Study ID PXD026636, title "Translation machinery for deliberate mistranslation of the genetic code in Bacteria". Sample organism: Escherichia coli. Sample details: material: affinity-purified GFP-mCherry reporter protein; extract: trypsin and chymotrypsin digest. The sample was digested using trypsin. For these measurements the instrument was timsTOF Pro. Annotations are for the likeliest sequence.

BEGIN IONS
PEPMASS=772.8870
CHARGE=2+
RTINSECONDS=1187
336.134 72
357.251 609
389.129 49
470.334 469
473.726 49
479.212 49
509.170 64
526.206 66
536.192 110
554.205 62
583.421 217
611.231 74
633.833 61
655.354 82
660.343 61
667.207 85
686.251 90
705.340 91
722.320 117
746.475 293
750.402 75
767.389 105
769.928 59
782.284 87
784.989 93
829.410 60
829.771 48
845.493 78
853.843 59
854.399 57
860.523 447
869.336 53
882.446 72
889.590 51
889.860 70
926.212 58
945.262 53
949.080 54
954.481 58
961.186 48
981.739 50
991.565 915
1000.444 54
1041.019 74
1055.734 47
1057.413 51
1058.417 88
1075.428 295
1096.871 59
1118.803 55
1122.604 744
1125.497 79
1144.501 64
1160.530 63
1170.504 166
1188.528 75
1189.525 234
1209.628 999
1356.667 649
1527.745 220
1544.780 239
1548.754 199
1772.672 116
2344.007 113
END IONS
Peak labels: 336.13 is b3, 357.25 is y3, 470.33 is y4, 536.19 is b5-H2O, 554.21 is b5, 583.42 is y5, 746.48 is y6, 860.52 is y7, 991.57 is y8, 1057.41 is b9-H2O, 1058.42 is b9-NH3, 1075.43 is b9, 1122.60 is y9, 1160.53 is a10, 1170.50 is b10-H2O, 1188.53 is b10, 1209.63 is y10
Peptide call: GMFSMMNYLLPLK
Confidence in the match: 99%
Molecular formula: C71H113N15O17S3 | Theoretical neutral mass: 1543.7601 Da | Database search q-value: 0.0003 | Protein's organism: Escherichia coli | Stretches of unproven order: G1-F3, P11-K13